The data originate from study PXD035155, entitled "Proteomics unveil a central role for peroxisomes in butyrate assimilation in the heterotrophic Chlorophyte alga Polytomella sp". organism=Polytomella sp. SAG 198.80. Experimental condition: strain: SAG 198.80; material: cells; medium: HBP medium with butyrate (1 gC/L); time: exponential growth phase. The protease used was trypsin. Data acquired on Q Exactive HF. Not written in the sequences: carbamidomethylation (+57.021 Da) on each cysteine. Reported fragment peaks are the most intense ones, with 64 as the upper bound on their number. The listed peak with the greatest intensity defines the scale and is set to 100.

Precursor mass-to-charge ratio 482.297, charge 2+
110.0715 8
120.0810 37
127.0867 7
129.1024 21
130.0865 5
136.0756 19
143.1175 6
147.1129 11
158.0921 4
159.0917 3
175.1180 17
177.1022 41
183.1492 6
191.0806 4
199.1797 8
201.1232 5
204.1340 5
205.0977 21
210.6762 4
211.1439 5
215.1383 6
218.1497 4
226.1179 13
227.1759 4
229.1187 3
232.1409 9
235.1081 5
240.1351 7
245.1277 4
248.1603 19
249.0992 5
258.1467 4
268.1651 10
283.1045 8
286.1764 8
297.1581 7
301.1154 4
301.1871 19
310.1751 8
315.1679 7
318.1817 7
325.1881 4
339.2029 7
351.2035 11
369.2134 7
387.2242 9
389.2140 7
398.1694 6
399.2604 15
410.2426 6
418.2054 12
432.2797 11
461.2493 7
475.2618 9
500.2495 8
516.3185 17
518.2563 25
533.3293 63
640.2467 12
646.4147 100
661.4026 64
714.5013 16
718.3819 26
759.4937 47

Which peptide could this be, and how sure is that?
* GFLITALTK	99%

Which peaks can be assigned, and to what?
646.4147 [y6], 533.3293 [y5], 759.4937 [y7], 177.1022 [a2], 120.0810 [imm F], 129.1024 [y1-18], 205.0977 [b2], 248.1603 [y2], 399.2604 [LITA internal], 147.1129 [y1], 432.2797 [y4], 268.1651 [ITA-18 internal], 387.2242 [TALT internal], 199.1797 [LI-28 internal], 286.1764 [ITA internal], 318.1817 [b3], 215.1383 [IT internal], 130.0865 [y1-17], 227.1759 [LI internal]

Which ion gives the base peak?
The identity of the m/z 646.4147 peak is y6: the last 6 residues (ITALTK), charge 1+.

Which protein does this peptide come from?
Clathrin/coatomer adaptor adaptin-like N-terminal domain-containing protein (PPAR00522_LOCUS12226, A0A7S0YEW2, Polytomella parva), residues 602 to 610.

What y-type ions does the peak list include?
y1, y2, y4, y5, y6 and y7.